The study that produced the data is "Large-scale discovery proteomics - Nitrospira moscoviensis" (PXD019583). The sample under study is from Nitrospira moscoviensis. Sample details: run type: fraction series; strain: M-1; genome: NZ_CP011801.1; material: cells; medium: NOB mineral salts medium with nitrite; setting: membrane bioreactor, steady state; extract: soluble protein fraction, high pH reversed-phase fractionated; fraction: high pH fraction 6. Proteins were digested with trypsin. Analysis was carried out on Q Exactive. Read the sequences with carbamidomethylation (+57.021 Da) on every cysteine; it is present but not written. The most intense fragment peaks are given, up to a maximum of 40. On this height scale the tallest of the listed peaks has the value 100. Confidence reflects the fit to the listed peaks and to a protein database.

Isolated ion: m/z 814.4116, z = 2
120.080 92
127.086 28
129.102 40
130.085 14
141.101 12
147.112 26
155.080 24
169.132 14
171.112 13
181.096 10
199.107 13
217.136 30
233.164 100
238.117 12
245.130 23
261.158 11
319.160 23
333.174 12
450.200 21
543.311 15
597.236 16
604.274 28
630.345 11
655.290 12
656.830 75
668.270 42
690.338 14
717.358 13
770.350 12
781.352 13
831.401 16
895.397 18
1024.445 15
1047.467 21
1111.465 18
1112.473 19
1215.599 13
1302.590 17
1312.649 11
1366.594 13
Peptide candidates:
1. IMAPPTNCLSPIGEK: almost certain
Modified residues: only the fixed ones; Explained intensity: 29%; Protein: Type 2 DNA topoisomerase 6 subunit B (top6B, A0A0K2GCK6); Protein positions: 352-366; Organism: Nitrospira moscoviensis; Stretches of unproven order: I1-M2, P5-L9, P11-I12, G13-E14
Fragment annotation:
120.080 92 ?
127.086 28 ?
129.102 40 y1-H2O
130.085 14 y1-NH3
141.101 12 ?
147.112 26 y1
155.080 24 ?
169.132 14 ?
171.112 13 ?
181.096 10 ?
199.107 13 ?
217.136 30 a2
233.164 100 ?
238.117 12 ?
245.130 23 b2
261.158 11 ?
319.160 23 ?
333.174 12 y3
450.200 21 ?
543.311 15 y5
597.236 16 ?
604.274 28 ?
630.345 11 y6
655.290 12 ?
656.830 75 y12(2+)
668.270 42 ?
690.338 14 ?
717.358 13 ?
770.350 12 ?
781.352 13 ?
831.401 16 ?
895.397 18 ?
1024.445 15 ?
1047.467 21 ?
1111.465 18 ?
1112.473 19 ?
1215.599 13 y11
1302.590 17 ?
1312.649 11 y12
1366.594 13 ?
Likely co-fragmented peptide: FIGPTSENIAM[Oxidation]MGDK/2 at m/z 813.87, with b2 = 261.158, y3 = 319.160, y4 = 450.200, y5 = 597.236, y6 = 668.270, y7 = 781.352, y8 = 895.397, y9 = 1024.445, y10 = 1111.465, y13 = 1366.594